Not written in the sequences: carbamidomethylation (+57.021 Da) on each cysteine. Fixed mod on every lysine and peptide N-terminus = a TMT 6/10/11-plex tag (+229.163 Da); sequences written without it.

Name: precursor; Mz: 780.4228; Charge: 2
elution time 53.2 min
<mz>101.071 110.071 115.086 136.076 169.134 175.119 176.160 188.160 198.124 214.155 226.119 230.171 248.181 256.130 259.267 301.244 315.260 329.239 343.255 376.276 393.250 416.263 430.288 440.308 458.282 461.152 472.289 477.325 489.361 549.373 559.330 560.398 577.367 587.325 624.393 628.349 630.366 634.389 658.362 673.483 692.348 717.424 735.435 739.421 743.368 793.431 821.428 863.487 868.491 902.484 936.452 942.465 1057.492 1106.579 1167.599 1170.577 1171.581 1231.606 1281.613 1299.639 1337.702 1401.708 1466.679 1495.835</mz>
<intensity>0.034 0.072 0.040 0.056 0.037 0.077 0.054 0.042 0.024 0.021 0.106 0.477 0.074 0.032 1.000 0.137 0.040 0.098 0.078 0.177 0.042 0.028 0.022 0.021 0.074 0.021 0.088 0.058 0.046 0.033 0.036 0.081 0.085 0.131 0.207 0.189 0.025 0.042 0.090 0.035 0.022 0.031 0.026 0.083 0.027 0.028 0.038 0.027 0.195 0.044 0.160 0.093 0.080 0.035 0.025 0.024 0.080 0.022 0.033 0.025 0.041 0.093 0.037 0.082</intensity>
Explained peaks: y1 +K (376.276); y2 +T (477.325); y3 +F (624.393); y4 +N[+0.9840] (739.421); y5 +Y (902.484); y8 +EEA (1231.606); b1 +V (329.239); b2 +E (458.282); b3 +E (587.325); b4 +A (658.362); b5 +Y (821.428); b6 +N[+0.9840] (936.452); a1 (301.244); a2 (430.288); a3 (559.330); a4 (630.366); a5 (793.431); imm. Y (136.076); whole tag (230.171)
Assignment: VEEAYN[+0.9840]FTK
P(correct): 99%
Formula: C66[13C]8H112N12[15N]2O22
Theoretical neutral mass: 1558.8285 Da
Precursor mass error: +1.7 ppm
Bond coverage: 8 of 8
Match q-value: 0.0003
From protein: Small ribosomal subunit protein uS2 (rpsB, P21464)
Residues: 50-58
Species: Bacillus subtilis

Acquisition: The analysed material came from Bacillus subtilis PY79. Experimental condition: strain: PY79; material: mature spores; extract: high pH reversed-phase peptide fraction; fraction: 2. Enzyme: trypsin. Acquisition was done on Orbitrap Fusion.